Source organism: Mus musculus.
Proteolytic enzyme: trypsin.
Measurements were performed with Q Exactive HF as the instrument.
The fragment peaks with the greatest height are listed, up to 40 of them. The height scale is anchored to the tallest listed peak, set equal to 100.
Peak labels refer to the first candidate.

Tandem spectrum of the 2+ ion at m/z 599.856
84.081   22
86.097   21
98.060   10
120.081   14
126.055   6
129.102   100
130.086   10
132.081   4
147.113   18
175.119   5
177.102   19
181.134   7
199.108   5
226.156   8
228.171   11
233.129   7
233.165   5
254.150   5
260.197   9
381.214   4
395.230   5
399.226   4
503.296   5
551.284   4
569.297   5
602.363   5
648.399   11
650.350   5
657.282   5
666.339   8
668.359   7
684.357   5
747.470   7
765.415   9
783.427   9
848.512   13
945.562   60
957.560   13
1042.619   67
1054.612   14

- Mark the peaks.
  147.113  y1 +K
260.197  y2 +L
648.399  y6
747.470  y7 +V
848.512  y8 +T
945.562  y9 +P
1042.619  y10 +P
254.150  b2 +(+57.02)-VP
130.086  y1-NH3
129.102  a1
226.156  a2
199.108  int. PT
395.230  int. PPTV
399.226  int. PTVT
84.081  Imm-K-NH3
86.097  Imm-L/I

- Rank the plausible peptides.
  * (+57.02)-VPPTVTSTVLK [85%]

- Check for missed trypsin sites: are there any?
  There are none.

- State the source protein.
  Collagen alpha-1(XII) chain (Col12a1, Q60847), residues 1043 to 1053.